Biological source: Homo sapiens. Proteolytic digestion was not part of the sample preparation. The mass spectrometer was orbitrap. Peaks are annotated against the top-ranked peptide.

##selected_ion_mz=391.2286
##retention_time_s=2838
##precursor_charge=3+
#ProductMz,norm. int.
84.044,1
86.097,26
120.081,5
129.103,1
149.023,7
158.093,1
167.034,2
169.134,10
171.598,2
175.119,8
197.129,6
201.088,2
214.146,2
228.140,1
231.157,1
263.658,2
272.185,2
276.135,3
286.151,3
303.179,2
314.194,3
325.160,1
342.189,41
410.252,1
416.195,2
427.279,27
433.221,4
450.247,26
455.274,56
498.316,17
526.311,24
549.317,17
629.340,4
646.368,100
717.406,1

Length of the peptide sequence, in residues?
Its length is 10 residues.

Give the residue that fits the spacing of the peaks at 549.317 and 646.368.
The gap is 97.051, which matches proline (P), residue mass 97.053.

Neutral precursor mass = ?
1170.664 Da; that is (m/z − 1.00728) times 3.

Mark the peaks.
y1 +R 175.119
y2 +Q 303.179
y3 +F 450.247
y4 +V 549.317
y5 +P 646.368
y6 +A 717.406
b3 +RGQ 342.189
b3++ 171.598
b4 +L 455.274
b4++ 228.140
b5 +A 526.311
b5++ 263.658
y1-NH3 158.093
y2-NH3 286.151
y3-NH3 433.221
y5-NH3 629.340
b3-NH3 325.160
a3 314.194
a4 427.279
a5 498.316
internal PV-CO 169.134
internal PV 197.129
internal FQ 276.135
imm(Q-NH3) 84.044
imm(L/I) 86.097
imm(F) 120.081

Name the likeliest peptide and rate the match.
1. RGQLAPVFQR	0.99

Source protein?
Conserved oligomeric Golgi complex subunit 8 (COG8, Q96MW5), residues 364 to 373.

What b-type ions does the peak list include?
b3, b4 and b5.

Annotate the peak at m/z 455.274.
The signal at m/z 455.274 is annotated b4: the first 4 residues (RGQL), charge 1+.

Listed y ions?
y1, y2, y3, y4, y5 and y6.